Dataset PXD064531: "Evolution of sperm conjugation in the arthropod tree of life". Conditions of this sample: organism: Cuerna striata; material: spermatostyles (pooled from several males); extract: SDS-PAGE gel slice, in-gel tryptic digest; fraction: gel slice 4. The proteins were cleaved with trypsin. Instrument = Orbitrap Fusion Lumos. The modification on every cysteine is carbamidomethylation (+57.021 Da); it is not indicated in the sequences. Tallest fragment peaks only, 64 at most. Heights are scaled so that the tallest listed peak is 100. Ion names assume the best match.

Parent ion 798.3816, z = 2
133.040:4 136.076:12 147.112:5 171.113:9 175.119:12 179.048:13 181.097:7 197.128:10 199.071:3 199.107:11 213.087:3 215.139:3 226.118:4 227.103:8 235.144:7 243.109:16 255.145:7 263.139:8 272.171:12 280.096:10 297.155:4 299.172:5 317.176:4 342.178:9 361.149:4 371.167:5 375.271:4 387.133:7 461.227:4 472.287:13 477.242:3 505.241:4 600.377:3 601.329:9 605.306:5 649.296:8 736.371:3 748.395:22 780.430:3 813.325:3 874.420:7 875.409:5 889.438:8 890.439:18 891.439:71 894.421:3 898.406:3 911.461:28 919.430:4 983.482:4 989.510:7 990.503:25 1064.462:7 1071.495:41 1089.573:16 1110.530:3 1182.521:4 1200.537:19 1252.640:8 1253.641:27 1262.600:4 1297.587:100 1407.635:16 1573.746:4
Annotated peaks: 1297.587 y_10, 1071.495 y_8, 911.461 y_7, 748.395 y_6, 1200.537 y_9, 1407.635 y_11-H2O, 472.287 y_4, 175.119 y_1, 136.076 Imm-Y, 272.171 y_2, 199.107 int PE-CO, 171.113 b_2, 601.329 y_5, 649.296 y_10++, 227.103 int PE, 387.133 int PEC, 255.145 y_2-NH3, 299.172 b_3, 1182.521 y_9-H2O, 226.118 int QP
Sequences that fit: {"LGQPECYFESLPR": "very strong"}
Elemental formula: C71H106N18O22S | Precursor error: +2.3 ppm | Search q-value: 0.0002 | Protein: kynurenine--oxoglutarate transaminase (g.38060, A0A1B6FZW8) | Location: 106-118 | Measured neutral mass: 1594.749 Da